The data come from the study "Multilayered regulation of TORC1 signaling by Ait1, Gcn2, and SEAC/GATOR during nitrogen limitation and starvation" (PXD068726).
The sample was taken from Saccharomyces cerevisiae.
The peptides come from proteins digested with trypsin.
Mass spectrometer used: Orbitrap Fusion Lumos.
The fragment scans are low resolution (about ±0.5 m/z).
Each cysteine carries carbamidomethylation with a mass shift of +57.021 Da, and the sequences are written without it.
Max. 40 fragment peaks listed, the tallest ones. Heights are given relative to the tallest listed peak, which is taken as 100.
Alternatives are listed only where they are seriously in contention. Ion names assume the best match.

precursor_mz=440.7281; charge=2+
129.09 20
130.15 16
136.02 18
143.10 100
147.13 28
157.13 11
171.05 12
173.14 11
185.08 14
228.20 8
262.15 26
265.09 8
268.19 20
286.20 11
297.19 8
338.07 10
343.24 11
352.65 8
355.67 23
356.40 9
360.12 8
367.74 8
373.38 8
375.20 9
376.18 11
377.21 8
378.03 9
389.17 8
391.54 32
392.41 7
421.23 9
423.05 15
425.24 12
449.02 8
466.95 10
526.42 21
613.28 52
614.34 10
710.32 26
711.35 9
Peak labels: {"147.13": "y(1)+ +K", "262.15": "y(2)+ +D", "425.24": "y(3)+ +Y", "613.28": "y(5)+ +ST", "710.32": "y(6)+ +P", "355.67": "y(6)++", "171.05": "b(2)+ +GI", "268.19": "b(3)+ +P", "129.09": "y(1)-H2O+", "143.10": "a(2)+", "136.02": "Imm-Y", "614.34": "y(5)+ isotope", "711.35": "y(6)+ isotope"}
Putative peptide: GIPSTYDK [99%]
Modifications: none
Molecular formula: C39H61N9O14
Calculated monoisotopic mass: 879.4338 Da
Mass error: +8.9 ppm
Matched intensity: 55%
Backbone bonds with an ion: 5 of 7
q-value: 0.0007
Residues whose order the peaks leave open: G1-I2, S4-T5